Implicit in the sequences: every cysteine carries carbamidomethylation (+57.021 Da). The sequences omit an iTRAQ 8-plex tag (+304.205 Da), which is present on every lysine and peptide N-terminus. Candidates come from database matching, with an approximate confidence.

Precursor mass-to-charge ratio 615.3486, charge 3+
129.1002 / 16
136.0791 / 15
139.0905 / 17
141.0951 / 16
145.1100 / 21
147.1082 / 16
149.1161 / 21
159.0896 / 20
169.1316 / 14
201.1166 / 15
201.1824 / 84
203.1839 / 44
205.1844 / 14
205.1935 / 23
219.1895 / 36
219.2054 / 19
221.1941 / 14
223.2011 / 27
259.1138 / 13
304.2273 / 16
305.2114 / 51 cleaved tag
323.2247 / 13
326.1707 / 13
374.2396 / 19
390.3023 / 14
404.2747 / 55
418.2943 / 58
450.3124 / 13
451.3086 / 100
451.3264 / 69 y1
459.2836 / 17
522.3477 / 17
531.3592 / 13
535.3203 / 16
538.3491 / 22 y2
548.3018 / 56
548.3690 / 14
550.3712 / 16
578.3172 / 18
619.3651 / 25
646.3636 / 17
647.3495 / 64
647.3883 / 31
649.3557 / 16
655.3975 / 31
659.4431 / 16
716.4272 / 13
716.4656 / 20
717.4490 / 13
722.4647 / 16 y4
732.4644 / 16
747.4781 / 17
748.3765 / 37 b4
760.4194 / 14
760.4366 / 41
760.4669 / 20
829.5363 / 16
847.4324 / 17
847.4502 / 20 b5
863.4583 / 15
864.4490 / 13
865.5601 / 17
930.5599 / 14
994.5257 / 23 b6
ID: QGEEVFQALSK, strong, 90%
PTMs: only the fixed ones | Chemical formula: C68[13C]14H134N20[15N]2O25 | Theoretical neutral mass: 1843.0301 Da | Intensity explained: 15% | Bond coverage: 6 of 10 | Organism: Felis catus | Residues the ladder does not order: Q1-E4, A8-L9

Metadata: Species of origin: Felis catus. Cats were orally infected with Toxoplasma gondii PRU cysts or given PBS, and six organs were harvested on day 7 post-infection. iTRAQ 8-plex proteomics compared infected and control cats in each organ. Sample details: time: 7 days post-infection. Peptides were generated by digestion with trypsin. Run on TripleTOF 5600.